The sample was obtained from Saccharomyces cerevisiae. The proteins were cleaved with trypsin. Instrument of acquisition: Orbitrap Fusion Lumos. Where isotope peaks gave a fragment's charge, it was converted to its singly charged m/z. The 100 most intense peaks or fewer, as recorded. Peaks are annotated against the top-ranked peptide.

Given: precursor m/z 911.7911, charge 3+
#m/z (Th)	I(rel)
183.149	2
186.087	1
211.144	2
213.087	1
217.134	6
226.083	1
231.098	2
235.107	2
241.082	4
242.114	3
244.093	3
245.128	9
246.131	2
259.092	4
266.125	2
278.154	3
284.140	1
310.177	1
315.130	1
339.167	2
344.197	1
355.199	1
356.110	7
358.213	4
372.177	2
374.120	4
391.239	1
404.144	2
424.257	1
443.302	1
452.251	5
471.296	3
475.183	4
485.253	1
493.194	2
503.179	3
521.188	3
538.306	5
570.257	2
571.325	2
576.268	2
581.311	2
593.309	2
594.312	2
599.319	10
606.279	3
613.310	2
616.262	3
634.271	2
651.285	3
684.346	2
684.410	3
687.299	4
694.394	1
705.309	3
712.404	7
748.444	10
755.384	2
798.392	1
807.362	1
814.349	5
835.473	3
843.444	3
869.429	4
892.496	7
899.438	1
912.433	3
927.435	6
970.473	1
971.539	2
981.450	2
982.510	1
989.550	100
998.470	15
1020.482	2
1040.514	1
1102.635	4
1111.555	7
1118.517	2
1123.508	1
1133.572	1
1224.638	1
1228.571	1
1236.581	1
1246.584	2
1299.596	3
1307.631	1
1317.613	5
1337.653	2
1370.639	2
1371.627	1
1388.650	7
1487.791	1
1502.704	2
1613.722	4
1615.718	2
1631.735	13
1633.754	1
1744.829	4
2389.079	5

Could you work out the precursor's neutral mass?
2732.351 Da, i.e. (m/z − 1.00728) × 3.

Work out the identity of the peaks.
183.15 = int. IP-CO, 186.09 = int. AN, 211.14 = int. IP, 226.08 = int. NE-H2O, 231.10 = a2, 241.08 = b2-H2O, 242.11 = int. PGS, 244.09 = int. NE, 259.09 = b2, 266.13 = int. HQ, 278.15 = y2, 315.13 = int. ANE, 339.17 = int. PGSP, 355.20 = int. IPGS, 356.11 = b3-H2O, 358.21 = int. PIF, 374.12 = b3, 391.24 = y3, 452.25 = int. PGSPI, 471.30 = int. PIFI, 485.25 = int. ALYH, 493.19 = a4, 503.18 = b4-H2O, 521.19 = b4, 538.31 = y4, 599.32 = int. PGSPIF, 606.28 = a5, 616.26 = b5-H2O, 634.27 = b5, 687.30 = b6-H2O, 705.31 = b6, 748.44 = y6, 807.36 = b14-H2O 2+, 835.47 = y7, 892.50 = y8, 971.54 = y9-H2O, 981.45 = b8, 989.55 = y9, 1102.64 = y10, 1118.52 = b9, 1228.57 = b10-H2O, 1246.58 = b10, 1299.60 = b11-H2O, 1317.61 = b11, 1370.64 = b12-H2O, 1388.65 = b12, 1487.79 = y14, 1502.70 = b13, 1613.72 = b14-H2O, 1631.74 = b14, 1744.83 = b15

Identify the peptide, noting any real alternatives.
{"EEDFIALYHQAANEIPGSPIFIMK": 0.99}

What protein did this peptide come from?
Acetyl-CoA carboxylase (ACC1, Q00955), residues 268 to 291.

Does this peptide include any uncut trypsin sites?
It has none.